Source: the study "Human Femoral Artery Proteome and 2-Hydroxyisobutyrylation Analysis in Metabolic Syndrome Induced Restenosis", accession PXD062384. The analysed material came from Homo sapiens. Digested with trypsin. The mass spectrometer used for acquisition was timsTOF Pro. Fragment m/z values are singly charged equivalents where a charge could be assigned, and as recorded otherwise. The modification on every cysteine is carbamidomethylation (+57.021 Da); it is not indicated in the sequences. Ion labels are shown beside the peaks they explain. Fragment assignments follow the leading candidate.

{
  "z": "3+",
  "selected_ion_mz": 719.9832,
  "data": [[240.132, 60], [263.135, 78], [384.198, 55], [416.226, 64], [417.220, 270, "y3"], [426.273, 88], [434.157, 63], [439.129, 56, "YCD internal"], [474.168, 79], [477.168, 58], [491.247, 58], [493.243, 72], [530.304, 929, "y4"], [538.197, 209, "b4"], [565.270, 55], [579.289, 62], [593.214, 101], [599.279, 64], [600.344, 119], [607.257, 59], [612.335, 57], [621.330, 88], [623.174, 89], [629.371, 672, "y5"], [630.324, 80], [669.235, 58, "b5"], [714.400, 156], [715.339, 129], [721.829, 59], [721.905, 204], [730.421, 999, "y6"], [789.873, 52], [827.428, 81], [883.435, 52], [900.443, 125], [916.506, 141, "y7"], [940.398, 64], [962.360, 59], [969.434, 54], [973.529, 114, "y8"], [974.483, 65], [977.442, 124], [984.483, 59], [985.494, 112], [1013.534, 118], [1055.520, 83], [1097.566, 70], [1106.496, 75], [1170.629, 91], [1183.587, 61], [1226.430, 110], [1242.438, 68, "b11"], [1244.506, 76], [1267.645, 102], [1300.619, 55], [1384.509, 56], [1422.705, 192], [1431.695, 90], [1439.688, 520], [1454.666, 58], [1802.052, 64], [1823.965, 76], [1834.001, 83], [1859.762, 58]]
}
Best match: VYCDMNTEN[+0.9840]GGWTVIQNR
Match confidence: more likely than not, 75%
Lower-ranked matches: VYCDMN[+0.9840]TENGGWTVIQNR (less likely, 20%)
The doubt is over which residue is modified.
Species: Homo sapiens
Observed mass: 2156.928 Da